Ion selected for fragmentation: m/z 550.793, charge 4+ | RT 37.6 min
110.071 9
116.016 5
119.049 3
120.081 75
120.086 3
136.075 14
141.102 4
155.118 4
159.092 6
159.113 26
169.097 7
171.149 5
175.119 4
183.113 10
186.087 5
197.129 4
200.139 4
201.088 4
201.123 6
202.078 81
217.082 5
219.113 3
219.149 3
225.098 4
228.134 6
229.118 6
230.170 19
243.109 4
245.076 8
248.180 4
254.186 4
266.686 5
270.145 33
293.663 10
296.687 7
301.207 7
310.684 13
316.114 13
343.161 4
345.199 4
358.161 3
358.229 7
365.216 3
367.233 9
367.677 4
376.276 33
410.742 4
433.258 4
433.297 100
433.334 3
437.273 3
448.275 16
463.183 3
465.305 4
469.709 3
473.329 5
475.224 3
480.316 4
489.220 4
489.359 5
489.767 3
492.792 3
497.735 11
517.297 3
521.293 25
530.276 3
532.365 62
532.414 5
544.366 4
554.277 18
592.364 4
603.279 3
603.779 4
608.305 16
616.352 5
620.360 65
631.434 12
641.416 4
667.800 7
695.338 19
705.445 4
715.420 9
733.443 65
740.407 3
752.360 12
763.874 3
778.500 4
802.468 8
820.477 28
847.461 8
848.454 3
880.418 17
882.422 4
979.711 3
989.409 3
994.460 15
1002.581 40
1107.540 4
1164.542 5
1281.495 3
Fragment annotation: y1 +K(+229.16) 376.276; y2 +G 433.297; y3 +V 532.365; y3^2 266.686; y4 +V 631.434; y5 +F 778.500; b1 +(+229.16)-A 301.207; b2 +F 448.275; b3 +C(+57.02) 608.305; b4 +S 695.338; b5 +G 752.360; b6 +Q 880.418; b7 +N 994.460; b8 +L 1107.540; int(DEA) 316.114; int(NLD) 343.161; int(LDE) 358.161; int(DEAF) 463.183; immonium F 120.081; intact tag 230.170
Match: (+229.16)-AFC(+57.02)SGQNLDEAFVVGK(+229.16) (confidence 0.99)
Chemical formula: C92[13C]8H156N22[15N]2O29S | Calculated mass: 2199.1400 Da | Intensity explained: 37% | Neutral mass: 2199.143 Da | Stretches of unproven order: D9-A11

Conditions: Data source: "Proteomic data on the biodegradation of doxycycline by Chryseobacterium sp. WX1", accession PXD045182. Organism(s): Chryseobacterium sp. P567. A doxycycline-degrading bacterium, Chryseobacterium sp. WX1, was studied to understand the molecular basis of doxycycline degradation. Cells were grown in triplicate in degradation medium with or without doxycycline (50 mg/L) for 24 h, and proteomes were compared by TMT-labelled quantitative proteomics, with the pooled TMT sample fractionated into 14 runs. Sample conditions: strain: WX1; material: cells; time: 24 h; medium: doxycycline degradation medium. Proteolytic enzyme: trypsin. Spectra from Orbitrap Exploris 480, fragmentation method HCD.